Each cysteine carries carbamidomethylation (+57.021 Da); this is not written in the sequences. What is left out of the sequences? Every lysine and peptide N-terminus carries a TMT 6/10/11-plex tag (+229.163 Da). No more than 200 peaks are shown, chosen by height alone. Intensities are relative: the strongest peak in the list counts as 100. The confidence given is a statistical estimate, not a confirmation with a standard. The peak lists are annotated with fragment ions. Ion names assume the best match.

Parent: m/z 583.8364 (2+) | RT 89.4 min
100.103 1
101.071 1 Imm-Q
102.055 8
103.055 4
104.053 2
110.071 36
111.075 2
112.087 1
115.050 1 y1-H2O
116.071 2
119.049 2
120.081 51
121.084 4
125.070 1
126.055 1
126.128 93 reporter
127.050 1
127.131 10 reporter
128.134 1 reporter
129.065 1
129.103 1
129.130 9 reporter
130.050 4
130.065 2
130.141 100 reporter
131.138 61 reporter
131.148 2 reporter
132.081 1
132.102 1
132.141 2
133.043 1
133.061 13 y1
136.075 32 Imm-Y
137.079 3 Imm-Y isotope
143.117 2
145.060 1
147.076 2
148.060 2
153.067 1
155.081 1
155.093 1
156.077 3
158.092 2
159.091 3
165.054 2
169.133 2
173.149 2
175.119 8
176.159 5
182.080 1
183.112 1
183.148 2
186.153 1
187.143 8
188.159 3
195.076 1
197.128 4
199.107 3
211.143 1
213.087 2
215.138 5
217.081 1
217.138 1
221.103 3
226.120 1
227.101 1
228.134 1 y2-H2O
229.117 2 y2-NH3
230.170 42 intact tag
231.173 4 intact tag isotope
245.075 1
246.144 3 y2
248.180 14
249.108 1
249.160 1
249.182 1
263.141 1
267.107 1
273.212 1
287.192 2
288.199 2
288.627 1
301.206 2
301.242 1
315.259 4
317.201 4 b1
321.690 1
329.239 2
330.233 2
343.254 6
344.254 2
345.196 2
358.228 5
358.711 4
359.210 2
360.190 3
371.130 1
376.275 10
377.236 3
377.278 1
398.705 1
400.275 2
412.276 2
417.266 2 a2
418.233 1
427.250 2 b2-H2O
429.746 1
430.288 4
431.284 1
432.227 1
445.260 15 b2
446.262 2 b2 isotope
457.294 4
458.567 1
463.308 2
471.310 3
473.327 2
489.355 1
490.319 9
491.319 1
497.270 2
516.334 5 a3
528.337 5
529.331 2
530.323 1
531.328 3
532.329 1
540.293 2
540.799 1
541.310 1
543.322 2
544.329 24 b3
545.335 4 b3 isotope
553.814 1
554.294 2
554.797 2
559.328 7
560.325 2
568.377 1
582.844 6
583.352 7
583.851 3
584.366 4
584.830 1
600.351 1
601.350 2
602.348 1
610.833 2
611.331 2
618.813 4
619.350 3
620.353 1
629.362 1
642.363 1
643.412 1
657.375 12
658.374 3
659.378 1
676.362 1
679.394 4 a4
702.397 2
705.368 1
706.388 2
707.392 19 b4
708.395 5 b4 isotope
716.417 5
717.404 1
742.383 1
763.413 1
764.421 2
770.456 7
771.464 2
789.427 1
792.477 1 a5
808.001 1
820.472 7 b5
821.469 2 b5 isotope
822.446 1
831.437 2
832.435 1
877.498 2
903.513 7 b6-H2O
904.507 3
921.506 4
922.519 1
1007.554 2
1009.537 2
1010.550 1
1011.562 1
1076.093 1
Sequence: SQVYLTLN, 99%
Elemental formula: C50[13C]4H88N11[15N]O16; Theoretical neutral mass: 1165.6546 Da; Precursor error: +3.1 ppm; Share of listed intensity explained: 51%; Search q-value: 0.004; Measured neutral mass: 1165.658 Da; Stretches of unproven order: none

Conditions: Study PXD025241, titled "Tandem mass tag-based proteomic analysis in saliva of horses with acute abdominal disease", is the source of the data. Biological source: Equus caballus. Proteolysis was carried out with trypsin. Which instrument? Q Exactive Plus.